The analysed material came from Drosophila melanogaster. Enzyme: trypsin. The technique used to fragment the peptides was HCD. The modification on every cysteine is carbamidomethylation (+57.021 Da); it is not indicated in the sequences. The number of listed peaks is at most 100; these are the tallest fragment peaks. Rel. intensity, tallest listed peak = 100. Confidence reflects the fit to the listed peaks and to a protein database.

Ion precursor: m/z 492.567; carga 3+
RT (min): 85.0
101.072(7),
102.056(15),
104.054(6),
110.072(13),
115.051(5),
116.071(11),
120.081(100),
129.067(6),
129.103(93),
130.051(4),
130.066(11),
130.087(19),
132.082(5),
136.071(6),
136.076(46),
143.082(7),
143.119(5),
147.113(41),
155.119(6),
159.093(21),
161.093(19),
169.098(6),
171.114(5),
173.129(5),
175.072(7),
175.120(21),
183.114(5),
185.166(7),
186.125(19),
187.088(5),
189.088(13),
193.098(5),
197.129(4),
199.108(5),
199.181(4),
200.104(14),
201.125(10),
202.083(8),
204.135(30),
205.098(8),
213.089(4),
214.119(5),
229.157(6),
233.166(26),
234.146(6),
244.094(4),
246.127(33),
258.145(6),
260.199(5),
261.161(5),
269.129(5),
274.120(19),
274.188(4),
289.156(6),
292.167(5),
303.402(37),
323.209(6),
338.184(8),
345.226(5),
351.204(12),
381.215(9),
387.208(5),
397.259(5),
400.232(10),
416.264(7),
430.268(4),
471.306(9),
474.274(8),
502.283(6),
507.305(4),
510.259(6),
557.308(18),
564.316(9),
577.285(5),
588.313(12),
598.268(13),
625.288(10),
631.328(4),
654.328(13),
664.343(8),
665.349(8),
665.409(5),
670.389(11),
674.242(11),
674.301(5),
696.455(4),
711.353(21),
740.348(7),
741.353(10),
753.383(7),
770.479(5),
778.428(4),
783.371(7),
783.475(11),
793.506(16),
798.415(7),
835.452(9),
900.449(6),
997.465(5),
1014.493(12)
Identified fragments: 147.113: y1 | 510.259: y4 | 625.288: y5 | 753.383: y6 | 900.449: y7 | 1014.493: y8 | 189.088: b2 | 129.103: y1-H2O | 130.087: y1-NH3 | 258.145: y2-H2O | 997.465: y8-NH3 | 161.093: a2 | 102.056: imm. E | 120.081: imm. F | 136.076: imm. Y | 159.093: imm. W
Putative IDs:
#1 TSSWNFKDYAEK (confidence 0.99)
Mods: none; Monoisotopic mass: 1474.6729 Da; Intensity explained: 36%; Bond coverage: 7 of 11; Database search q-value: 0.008; Protein match: Lysosomal Pro-X carboxypeptidase (38C.55, Q9VIM0); Location: 369-380; Organism: Drosophila melanogaster; Order taken from the database: T1-S2, S3-W4, Y9-E11